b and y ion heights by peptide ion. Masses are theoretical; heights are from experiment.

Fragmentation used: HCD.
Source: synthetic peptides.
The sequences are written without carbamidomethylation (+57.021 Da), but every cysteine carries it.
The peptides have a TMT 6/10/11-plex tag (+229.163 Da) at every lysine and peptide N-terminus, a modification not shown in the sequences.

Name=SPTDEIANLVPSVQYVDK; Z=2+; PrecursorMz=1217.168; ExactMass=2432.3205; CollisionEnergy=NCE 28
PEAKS
317.202  12.0 "b1"
376.276  38.0 "y1"
491.303  10.0 "y2"
515.303  1.0 "b3"
590.371  5.0 "y3"
630.330  29.0 "b4"
753.434  7.0 "y4"
759.372  10.0 "b5"
872.456  14.0 "b6"
881.493  8.0 "y5"
943.493  10.0 "b7"
980.561  2.0 "y6"
1057.536  12.0 "b8"
1059.070  4.0 "y17++"
1067.593  2.0 "y7"
1164.646  100.0 "y8"
1170.620  29.0 "b9"
1263.715  19.0 "y9"
1269.689  75.0 "b10"
1376.799  5.0 "y10"
1490.842  4.0 "y11"
1552.842  2.0 "b13"
1561.879  6.0 "y12"
1674.963  2.0 "y13"
1804.005  3.0 "y14"

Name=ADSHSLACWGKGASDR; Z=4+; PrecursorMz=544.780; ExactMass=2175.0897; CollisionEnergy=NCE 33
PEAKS
175.119  20.0 "y1"
301.207  1.0 "b1"
307.177  11.0 "y7+++"
320.666  46.0 "b4++"
364.182  75.0 "b5++"
377.178  1.0 "y3"
416.234  41.0 "b2"
420.724  20.0 "b6++"
422.547  3.0 "y9+++"
431.751  4.0 "y6++"
456.243  21.0 "b7++"
460.262  32.0 "y7++"
503.266  23.0 "b3"
505.237  4.0 "y5"
536.258  14.0 "b8++"
553.301  45.0 "y8++"
557.961  3.0 "b11+++"
558.617  5.0 "y13+++"
587.628  20.0 "y14+++"
600.647  1.0 "b13+++"
629.298  1.0 "b9++"
633.317  62.0 "y9++"
640.325  9.0 "b4"
668.000  6.0 "b15+++"
668.835  100.0 "y10++"
725.377  43.0 "y11++"
727.357  4.0 "b5"
768.893  61.0 "y12++"
911.478  2.0 "b7"

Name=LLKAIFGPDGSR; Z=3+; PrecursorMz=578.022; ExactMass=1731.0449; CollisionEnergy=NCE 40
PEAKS
175.119  23.0 "y1"
262.151  3.0 "y2"
266.130  2.0 "y5++"
319.172  100.0 "y3"
343.254  20.0 "b1"
407.302  20.0 "b3++"
434.199  13.0 "y4"
442.820  41.0 "b4++"
456.338  10.0 "b2"
499.362  33.0 "b5++"
531.252  5.0 "y5"
572.897  16.0 "b6++"
588.274  8.0 "y6"
601.407  18.0 "b7++"
638.864  5.0 "y10++"
649.934  1.0 "b8++"
695.406  8.0 "y11++"
707.447  15.0 "b9++"
735.342  14.0 "y7"
735.958  2.0 "b10++"
779.474  4.0 "b11++"
813.596  4.0 "b3"
848.426  5.0 "y8"
884.633  3.0 "b4"
919.463  8.0 "y9"
997.717  2.0 "b5"
1144.786  1.0 "b6"

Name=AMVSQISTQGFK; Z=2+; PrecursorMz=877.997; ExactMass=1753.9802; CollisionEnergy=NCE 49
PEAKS
301.207  100.0 "b1"
376.276  16.0 "y1"
432.248  74.0 "b2"
523.344  4.0 "y2"
531.316  24.0 "b3"
580.366  6.0 "y3"
618.348  18.0 "b4"
708.424  2.0 "y4"
746.407  9.0 "b5"
859.491  2.0 "b6"
896.504  1.0 "y6"

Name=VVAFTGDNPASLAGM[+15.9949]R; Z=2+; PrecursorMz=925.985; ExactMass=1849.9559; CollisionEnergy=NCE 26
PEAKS
175.119  16.0 "y1"
322.154  1.0 "y2"
329.239  100.0 "b1"
379.176  8.0 "y3"
428.307  73.0 "b2"
450.213  8.0 "y4"
499.344  58.0 "b3"
563.297  4.0 "y5"
646.413  40.0 "b4"
650.329  5.0 "y6"
676.817  2.0 "y13++"
721.366  2.0 "y7"
747.460  28.0 "b5"
761.870  1.0 "y15++"
804.482  5.0 "b6"
818.419  15.0 "y8"
919.509  82.0 "b7"
932.462  47.0 "y9"
1033.552  22.0 "b8"
1047.489  4.0 "y10"
1104.510  13.0 "y11"
1130.604  1.0 "b9"
1201.641  6.0 "b10"
1205.558  16.0 "y12"
1352.626  13.0 "y13"
1423.663  15.0 "y14"
1472.795  5.0 "b13"
1522.732  17.0 "y15"
1529.816  2.0 "b14"

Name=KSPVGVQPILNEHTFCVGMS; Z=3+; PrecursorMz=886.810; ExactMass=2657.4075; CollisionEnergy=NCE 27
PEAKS
106.050  1.2 "y1"
237.090  3.6 "y2"
393.180  2.4 "y4"
435.794  7.2 "b4++"
464.305  3.6 "b5++"
513.839  13.2 "b6++"
553.211  7.2 "y5"
577.869  100.0 "b7++"
682.937  16.9 "b9++"
700.279  4.8 "y6"
739.479  12.0 "b10++"
796.500  7.2 "b11++"
816.879  3.6 "y14++"
861.022  18.1 "b12++"
929.551  14.5 "b13++"
938.386  3.6 "y8"
980.075  14.5 "b14++"
1026.671  7.2 "b6"
1053.609  7.2 "b15++"
1133.625  3.6 "b16++"
1154.730  8.4 "b7"
1181.471  3.6 "y10"
1183.159  3.6 "b17++"
1211.669  9.6 "b18++"
1294.555  3.6 "y11"
1504.692  9.6 "y13"

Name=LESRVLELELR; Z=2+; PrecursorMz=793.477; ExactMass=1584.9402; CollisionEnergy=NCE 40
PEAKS
175.119  77.0 "y1"
288.203  100.0 "y2"
343.254  22.0 "b1"
472.297  21.0 "b2"
528.816  11.0 "b7++"
530.330  23.0 "y4"
557.833  16.0 "y9++"
559.329  6.0 "b3"
585.358  8.0 "b8++"
622.354  3.0 "y10++"
649.880  21.0 "b9++"
659.372  6.0 "y5"
706.422  6.0 "b10++"
715.430  24.0 "b4"
772.456  25.0 "y6"
814.498  3.0 "b5"
871.525  16.0 "y7"
1056.625  21.0 "b7"
1114.658  5.0 "y9"
1169.709  6.0 "b8"
1298.752  31.0 "b9"
1411.836  15.0 "b10"